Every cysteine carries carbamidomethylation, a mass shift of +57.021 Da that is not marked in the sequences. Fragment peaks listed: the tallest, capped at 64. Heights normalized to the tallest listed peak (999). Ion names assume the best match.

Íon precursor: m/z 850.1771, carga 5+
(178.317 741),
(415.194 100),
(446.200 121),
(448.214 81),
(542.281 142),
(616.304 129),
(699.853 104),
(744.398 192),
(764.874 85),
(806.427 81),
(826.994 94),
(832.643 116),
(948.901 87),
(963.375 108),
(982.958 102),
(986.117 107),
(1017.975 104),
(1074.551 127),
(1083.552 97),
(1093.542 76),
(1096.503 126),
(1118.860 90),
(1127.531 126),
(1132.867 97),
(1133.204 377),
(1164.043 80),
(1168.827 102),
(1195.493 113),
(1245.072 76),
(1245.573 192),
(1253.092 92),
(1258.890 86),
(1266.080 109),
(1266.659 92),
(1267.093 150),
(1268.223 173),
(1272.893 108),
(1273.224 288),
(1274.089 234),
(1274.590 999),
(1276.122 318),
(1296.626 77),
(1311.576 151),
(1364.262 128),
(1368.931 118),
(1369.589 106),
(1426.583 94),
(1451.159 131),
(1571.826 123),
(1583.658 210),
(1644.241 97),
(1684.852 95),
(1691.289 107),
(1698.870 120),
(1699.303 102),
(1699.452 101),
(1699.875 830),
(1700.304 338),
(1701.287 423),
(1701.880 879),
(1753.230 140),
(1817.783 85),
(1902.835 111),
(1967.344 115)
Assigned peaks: 448.21 is y4, 1273.22 is y35(3+), 699.85 is c13(2+), 1272.89 is c35(3+), 1253.09 is b24-NH3(2+)
Top candidate: EENGAVKTHTNISESHPNATFSAVGEASICEDDDWSGER (weak, 60%)
Measured neutral mass: 4245.849 Da

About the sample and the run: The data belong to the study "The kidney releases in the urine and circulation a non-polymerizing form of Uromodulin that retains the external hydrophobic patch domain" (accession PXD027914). Sample: Homo sapiens. Sample conditions: method: Orbitrap Fusion Lumos, trypsin digest, EThcD. The digestion used trypsin. Ion dissociation was performed by EThcD.